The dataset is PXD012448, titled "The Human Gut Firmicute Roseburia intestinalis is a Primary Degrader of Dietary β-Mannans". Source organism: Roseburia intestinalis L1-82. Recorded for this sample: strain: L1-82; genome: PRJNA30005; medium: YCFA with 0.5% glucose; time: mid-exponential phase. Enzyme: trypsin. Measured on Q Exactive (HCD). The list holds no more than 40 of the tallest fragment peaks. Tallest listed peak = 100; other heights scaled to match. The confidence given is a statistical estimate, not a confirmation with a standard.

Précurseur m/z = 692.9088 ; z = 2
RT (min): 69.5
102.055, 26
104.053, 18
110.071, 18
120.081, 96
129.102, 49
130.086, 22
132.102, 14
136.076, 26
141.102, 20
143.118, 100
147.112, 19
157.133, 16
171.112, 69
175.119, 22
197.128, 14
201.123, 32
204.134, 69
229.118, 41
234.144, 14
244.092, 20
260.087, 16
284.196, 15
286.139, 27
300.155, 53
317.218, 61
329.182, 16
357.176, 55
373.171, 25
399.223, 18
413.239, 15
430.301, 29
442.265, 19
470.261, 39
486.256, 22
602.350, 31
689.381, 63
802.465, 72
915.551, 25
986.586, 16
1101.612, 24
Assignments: no ion series assigned
Leading candidate: no reliable match